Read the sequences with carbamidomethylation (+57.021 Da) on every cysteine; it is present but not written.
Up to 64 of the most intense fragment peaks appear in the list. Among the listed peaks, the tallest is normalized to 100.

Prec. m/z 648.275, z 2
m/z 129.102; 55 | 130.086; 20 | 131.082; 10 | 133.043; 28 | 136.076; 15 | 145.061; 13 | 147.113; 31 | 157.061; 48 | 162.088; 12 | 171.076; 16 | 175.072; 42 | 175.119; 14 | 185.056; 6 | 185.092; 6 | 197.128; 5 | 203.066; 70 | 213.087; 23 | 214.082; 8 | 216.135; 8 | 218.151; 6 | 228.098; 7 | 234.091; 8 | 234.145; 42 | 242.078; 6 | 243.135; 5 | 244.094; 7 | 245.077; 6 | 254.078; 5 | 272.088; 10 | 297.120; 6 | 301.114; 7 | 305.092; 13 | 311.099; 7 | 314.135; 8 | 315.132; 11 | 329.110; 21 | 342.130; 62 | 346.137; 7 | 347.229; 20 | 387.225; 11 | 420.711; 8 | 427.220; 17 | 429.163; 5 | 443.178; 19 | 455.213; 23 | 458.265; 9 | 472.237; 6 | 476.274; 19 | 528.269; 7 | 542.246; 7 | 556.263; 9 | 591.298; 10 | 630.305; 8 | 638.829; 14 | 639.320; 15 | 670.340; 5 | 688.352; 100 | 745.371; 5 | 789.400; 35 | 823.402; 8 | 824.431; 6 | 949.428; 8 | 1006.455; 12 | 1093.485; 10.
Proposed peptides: {"SDSGCTPDEISK": "near certain, 99%"}
Chemical formula: C50H82N14O24S | Explained intensity: 70% | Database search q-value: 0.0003 | Species: Treponema denticola | Measured neutral mass: 1294.535 Da
Identified fragments: 129.102 (y1-H2O), 130.086 (y1-NH3), 133.043 (immonium C(cam)), 145.061 (int(SG)), 147.113 (y1), 175.072 (a2), 185.056 (b2-H2O), 185.092 (int(PD-CO)), 203.066 (b2), 213.087 (int(PD)), 216.135 (y2-H2O), 234.145 (y2), 243.135 (int(EI)), 245.077 (int(DE)), 272.088 (b3-H2O), 305.092 (int(SGC)), 314.135 (int(TPD)), 329.110 (b4-H2O), 342.130 (int(PDE)), 347.229 (y3), 443.178 (int(TPDE)), 455.213 (int(PDEI)), 458.265 (y4-H2O), 476.274 (y4), 542.246 (int(PDEIS)), 591.298 (y5), 670.340 (y6-H2O), 688.352 (y6), 789.400 (y7), 949.428 (y8), 1006.455 (y9), 1093.485 (y10)

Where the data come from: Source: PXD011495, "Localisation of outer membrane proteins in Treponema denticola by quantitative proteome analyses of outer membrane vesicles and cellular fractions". organism=Treponema denticola ATCC 35405. Sample conditions: strain: ATCC 35405. The proteins underwent trypsin digestion. The spectra come from Q Exactive, and fragmentation was by HCD.